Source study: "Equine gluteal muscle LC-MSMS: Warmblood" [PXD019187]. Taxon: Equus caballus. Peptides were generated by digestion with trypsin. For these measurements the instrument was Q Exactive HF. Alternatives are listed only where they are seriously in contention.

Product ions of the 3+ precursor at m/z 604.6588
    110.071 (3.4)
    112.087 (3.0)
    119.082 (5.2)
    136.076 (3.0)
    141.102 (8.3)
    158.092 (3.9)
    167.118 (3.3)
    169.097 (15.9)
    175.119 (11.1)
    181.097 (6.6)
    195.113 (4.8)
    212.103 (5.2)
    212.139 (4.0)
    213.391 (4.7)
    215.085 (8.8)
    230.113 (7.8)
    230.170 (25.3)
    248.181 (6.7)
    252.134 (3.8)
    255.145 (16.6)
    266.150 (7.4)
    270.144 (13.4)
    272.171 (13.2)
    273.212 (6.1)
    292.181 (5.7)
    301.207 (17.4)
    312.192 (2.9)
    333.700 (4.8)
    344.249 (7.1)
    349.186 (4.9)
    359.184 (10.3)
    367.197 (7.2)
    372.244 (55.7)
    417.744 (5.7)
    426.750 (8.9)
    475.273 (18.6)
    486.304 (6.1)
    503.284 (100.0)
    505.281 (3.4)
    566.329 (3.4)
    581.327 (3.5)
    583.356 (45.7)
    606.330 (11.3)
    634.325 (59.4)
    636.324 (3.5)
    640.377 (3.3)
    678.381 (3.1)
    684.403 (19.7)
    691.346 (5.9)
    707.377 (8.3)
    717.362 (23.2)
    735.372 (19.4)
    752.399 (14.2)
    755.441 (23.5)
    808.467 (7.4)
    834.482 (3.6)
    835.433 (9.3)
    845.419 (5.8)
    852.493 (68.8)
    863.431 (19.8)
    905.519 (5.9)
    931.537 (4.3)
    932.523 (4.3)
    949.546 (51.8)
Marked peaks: 112.087 [R-NH3 immonium]; 141.102 [PA-CO internal]; 158.092 [y1-NH3+]; 167.118 [PP-CO internal]; 169.097 [PA internal]; 175.119 [y1+]; 195.113 [PP internal]; 212.103 [TQ-H2O internal]; 230.113 [TQ internal]; 230.170 [tag ion]; 252.134 [PAT-H2O internal]; 255.145 [y2-NH3+]; 266.150 [PPA internal]; 270.144 [PAT internal]; 272.171 [y2+]; 273.212 [a1+]; 292.181 [y5++]; 301.207 [b1+]; 312.192 [PTL internal]; 333.700 [y6-H2O++]; 344.249 [a2+]; 367.197 [PPAT internal]; 372.244 [b2+]; 417.744 [y8-H2O++]; 426.750 [y8++]; 475.273 [y9++]; 486.304 [y4+]; 503.284 [b3+]; 566.329 [y5-NH3+]; 581.327 [PATPTL internal]; 583.356 [y5+]; 606.330 [a4+]; 634.325 [b4+]; 684.403 [y6+]; 707.377 [a5+]; 717.362 [b5-H2O+]; 735.372 [b5+]; 755.441 [y7+]; 834.482 [y8-H2O+]; 835.433 [a6+]; 845.419 [b6-H2O+]; 852.493 [y8+]; 863.431 [b6+]; 931.537 [y9-H2O+]; 932.523 [y9-NH3+]; 949.546 [y9+]
Best match: (tmt)-AAMMTQPPATPTLPR
ID confidence: 99%
Could also be: nothing close
Modifications: a TMT 6/10/11-plex tag on the N-terminus
Calculated monoisotopic mass: 1810.9637 Da
Mass error: -5.0 ppm
Backbone bonds with an ion: 13 of 14
Stretches of unproven order: T12-L13